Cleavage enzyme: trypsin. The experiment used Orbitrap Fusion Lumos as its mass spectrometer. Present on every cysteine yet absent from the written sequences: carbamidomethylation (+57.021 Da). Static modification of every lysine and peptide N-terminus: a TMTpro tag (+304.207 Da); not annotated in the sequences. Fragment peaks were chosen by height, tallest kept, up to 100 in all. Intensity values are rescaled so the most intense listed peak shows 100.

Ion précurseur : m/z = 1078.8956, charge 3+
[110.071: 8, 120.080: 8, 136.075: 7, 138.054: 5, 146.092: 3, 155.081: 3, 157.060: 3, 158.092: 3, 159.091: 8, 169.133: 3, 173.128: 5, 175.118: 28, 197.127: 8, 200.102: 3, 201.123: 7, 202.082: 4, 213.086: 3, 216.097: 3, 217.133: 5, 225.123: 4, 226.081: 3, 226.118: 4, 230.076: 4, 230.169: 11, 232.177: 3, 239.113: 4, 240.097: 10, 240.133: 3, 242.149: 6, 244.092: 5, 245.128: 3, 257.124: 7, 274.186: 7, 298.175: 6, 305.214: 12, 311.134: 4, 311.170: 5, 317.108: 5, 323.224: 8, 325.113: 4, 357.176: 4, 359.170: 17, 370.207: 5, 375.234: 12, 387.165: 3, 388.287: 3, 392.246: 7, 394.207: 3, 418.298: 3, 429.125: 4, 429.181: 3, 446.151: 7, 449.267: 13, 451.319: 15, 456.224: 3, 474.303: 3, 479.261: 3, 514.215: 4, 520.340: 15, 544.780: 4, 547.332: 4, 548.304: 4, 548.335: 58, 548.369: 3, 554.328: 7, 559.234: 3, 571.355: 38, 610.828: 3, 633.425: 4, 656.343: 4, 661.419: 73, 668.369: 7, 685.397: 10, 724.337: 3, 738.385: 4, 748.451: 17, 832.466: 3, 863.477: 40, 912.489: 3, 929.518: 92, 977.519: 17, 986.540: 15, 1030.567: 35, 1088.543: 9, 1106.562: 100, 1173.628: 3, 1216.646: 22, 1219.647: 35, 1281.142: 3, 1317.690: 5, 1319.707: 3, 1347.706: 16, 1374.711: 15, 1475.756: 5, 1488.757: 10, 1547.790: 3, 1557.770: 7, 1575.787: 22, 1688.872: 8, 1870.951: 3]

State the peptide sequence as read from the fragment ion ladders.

From precursor m/z 1078.8956 and charge 3+, the neutral mass comes to 3233.665 Da.

The y ladder begins at 19.018 (water plus a proton) and is read from the C-terminus:
y1 175.118: +156.100 = R
y2 274.186: +99.068 = V
y3 375.234: +101.048 = T
y4 474.303: +99.069 = V
y5 571.355: +97.052 = P
y6 685.397: +114.042 = N
y7 832.466: +147.069 = F
y8 929.518: +97.052 = P
y9 1030.567: +101.049 = T
y10 1216.646: +186.079 = W
y11 1317.690: +101.044 = T
y12 1374.711: +57.021 = G
y13 1488.757: +114.046 = N
y14 1575.787: +87.030 = S
y15 1688.872: +113.085 = L/I
The whole peptide (MH+) lies 1545.80 above the last y ion, matching residues left unassigned

The b series goes from the N-terminus, and its starting value is a proton (1.007):
b1 392.246: +391.239 = S with the terminal +304.21
b2 449.267: +57.021 = G
b3 548.335: +99.068 = V
b4 661.419: +113.084 = L/I
b5 748.451: +87.032 = S
b6 863.477: +115.026 = D
b7 977.519: +114.042 = N
b8 1106.562: +129.043 = E
b9 1219.647: +113.085 = L/I
b10 1347.706: +128.059 = Q
b11 1475.756: +128.050 = Q

Given the precursor mass, the b ion at 1475.756 and the y ion at 1688.872 break bonds that are 71.05 apart: A

This spectrum was matched to SGVISDNELQQALSNGTWTPFNPVTVR, which has a computed mass of 3233.664 Da. Note that the steps do not separate L from I.

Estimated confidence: 99%
Labelled peaks: {"1106.562": "b8", "929.518": "y8", "661.419": "b4", "548.335": "b3", "863.477": "b6", "571.355": "y5", "1219.647": "b9", "1030.567": "y9", "175.118": "y1", "1216.646": "y10", "1575.787": "y14", "977.519": "b7", "359.170": "int. PFN", "748.451": "b5", "1347.706": "b10", "520.340": "a3", "1374.711": "y12", "449.267": "b2", "305.214": "tag ion", "375.234": "y3", "1488.757": "y13", "685.397": "y6", "1088.543": "b8-18", "1688.872": "y15", "197.127": "int. PV", "120.080": "imm(F)", "159.091": "imm(W)", "274.186": "y2", "257.124": "int. QQ", "1557.770": "y14-18", "554.328": "y5-17", "668.369": "y6-17", "446.151": "int. SDNE", "201.123": "int. IS", "392.246": "b1", "298.175": "int. PVT", "242.149": "int. LQ", "1475.756": "b11", "217.133": "int. PF-28", "311.170": "int. NPV", "317.108": "int. SDN", "370.207": "int. LQQ", "173.128": "int. IS-28", "1317.690": "y11", "244.092": "int. NE", "633.425": "a4", "202.082": "int. SN", "230.076": "int. DN", "357.176": "int. NEL", "656.343": "int. PFNPVT", "169.133": "int. PV-28", "1319.707": "a10", "1870.951": "y17-17", "832.466": "y7", "245.128": "int. PF", "216.097": "int. NE-28", "456.224": "int. PFNP", "912.489": "y8-17", "226.081": "int. NE-18", "200.102": "int. QA", "158.092": "y1-17", "474.303": "y4"}